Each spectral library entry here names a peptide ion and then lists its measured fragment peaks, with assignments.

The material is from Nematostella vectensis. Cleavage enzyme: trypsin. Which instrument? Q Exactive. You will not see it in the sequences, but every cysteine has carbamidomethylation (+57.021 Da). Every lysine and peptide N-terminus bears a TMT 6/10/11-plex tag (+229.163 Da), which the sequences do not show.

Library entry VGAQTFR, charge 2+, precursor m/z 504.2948
101.071 : 74 (Imm-Q)
110.071 : 36
112.087 : 121 (Imm-R-NH3)
113.071 : 27
115.086 : 58
116.070 : 71
120.080 : 500 (Imm-F)
132.069 : 23
157.108 : 32 (y1-H2O)
158.092 : 220 (y1-NH3)
175.118 : 739 (y1)
176.159 : 70
188.159 : 94
190.097 : 93
221.127 : 95 (int(TF-CO))
230.169 : 599 (intact tag)
249.122 : 44 (int(TF))
257.123 : 26 (int(GAQ))
293.180 : 33
301.242 : 159 (a1)
305.159 : 123 (y2-NH3)
320.701 : 25
322.186 : 79 (y2)
328.160 : 34
329.163 : 72
329.237 : 136 (b1)
340.161 : 43
345.196 : 35
358.171 : 29 (int(GAQT))
376.274 : 35
386.258 : 94 (b2)
406.207 : 58 (y3-NH3)
423.234 : 25 (y3)
429.300 : 49 (a3)
457.295 : 250 (b3)
460.233 : 32
472.301 : 23
474.322 : 82
482.280 : 117
486.247 : 72
529.292 : 29
557.358 : 67 (a4)
585.353 : 391 (b4)
622.328 : 27 (y5)
641.379 : 22
642.370 : 60
658.406 : 83 (a5)
662.323 : 25 (y6-NH3)
662.443 : 23
668.390 : 152 (b5-H2O)
677.842 : 22
679.349 : 301 (y6)
686.400 : 258 (b5)
778.416 : 149
787.461 : 24
805.478 : 61 (a6)
806.423 : 52
832.430 : 93
833.411 : 65
833.461 : 22 (b6)
849.450 : 347
850.450 : 999
971.550 : 30
989.569 : 47
Probability: 99%

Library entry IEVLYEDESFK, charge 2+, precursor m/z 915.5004
100.103 : 27
110.071 : 56
120.081 : 35 (Imm-F)
136.075 : 64 (Imm-Y)
140.047 : 45
158.134 : 42
173.149 : 21
175.118 : 37
175.156 : 16
176.159 : 125
188.159 : 66
201.122 : 21 (int(EV-CO))
219.146 : 16
229.117 : 14 (int(EV))
230.169 : 999 (intact tag)
248.180 : 29
249.159 : 14
301.206 : 16
315.258 : 233 (a1)
342.269 : 16
343.253 : 287 (b1)
376.275 : 298 (y1)
400.274 : 21
444.300 : 72 (a2)
472.295 : 547 (b2)
523.342 : 122 (y2)
543.369 : 97 (a3)
571.363 : 379 (b3)
603.400 : 14
610.374 : 151 (y3)
656.448 : 29 (a4)
684.447 : 249 (b4)
721.402 : 40 (y4-H2O)
739.416 : 230 (y4)
765.444 : 16
819.514 : 20 (a5)
837.432 : 15
847.511 : 71 (b5)
854.443 : 81 (y5)
862.407 : 18
894.448 : 15
906.993 : 69 (prec-NH3++)
969.576 : 18
976.554 : 56 (b6)
983.484 : 82 (y6)
989.422 : 14
1091.576 : 118 (b7)
1146.548 : 132 (y7)
1220.623 : 41 (b8)
1259.633 : 72 (y8)
1260.634 : 155
1290.645 : 30
1307.659 : 26 (b9)
1358.702 : 32 (y9)
1359.703 : 99
1437.708 : 30
1455.714 : 21
1470.736 : 26
1487.745 : 44 (y10)
1488.747 : 127
1601.827 : 54
1655.847 : 61
1672.864 : 133
1673.862 : 393
Probability: 99%